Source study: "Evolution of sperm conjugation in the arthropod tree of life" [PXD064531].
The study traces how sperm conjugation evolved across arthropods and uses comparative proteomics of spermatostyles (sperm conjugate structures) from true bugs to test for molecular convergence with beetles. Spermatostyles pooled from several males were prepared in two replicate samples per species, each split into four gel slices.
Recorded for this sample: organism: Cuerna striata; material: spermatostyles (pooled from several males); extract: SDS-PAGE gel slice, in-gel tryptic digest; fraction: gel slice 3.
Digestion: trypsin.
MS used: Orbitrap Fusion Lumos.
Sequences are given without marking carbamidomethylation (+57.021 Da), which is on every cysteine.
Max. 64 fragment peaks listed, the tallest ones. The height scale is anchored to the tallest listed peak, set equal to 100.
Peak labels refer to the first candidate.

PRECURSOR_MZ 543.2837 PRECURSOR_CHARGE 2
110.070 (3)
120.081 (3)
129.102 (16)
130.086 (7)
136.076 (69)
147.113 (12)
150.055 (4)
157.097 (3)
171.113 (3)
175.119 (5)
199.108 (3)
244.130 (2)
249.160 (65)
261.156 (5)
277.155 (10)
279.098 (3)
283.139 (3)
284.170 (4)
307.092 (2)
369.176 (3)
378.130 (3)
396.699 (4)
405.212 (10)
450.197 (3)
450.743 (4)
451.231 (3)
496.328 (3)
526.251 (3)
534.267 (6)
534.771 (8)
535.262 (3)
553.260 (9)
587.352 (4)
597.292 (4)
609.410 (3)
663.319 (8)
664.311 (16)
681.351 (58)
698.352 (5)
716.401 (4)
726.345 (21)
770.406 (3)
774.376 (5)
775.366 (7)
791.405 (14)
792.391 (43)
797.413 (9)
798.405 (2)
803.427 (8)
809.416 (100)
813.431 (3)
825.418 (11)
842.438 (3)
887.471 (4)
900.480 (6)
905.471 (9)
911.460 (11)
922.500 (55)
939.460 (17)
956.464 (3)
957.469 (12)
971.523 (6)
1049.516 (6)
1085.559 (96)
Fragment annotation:
147.113  y1 +K
261.156  y2 +N
681.351  y6
809.416  y7 +Q
922.500  y8 +L
277.155  b2 +YL
405.212  b3 +Q
726.345  b6 +GIE[Cation:Na]
825.418  b7 +V
939.460  b8 +N
129.102  y1-H2O
130.086  y1-NH3
244.130  y2-NH3
791.405  y7-H2O
792.391  y7-NH3
396.699  y7-NH3++
905.471  y8-NH3
249.160  a2
698.352  a6
797.413  a7
911.460  a8
534.771  precursor-NH3++
1085.559  precursor
171.113  int. GI
450.197  int. QGIE[Cation:Na]
136.076  Imm-Y
Proposed sequence: YLQGIEVNK plus a sodium ion in place of a proton (+21.982 Da), site not determined, 0.90
Precursor neutral mass: 1084.553 Da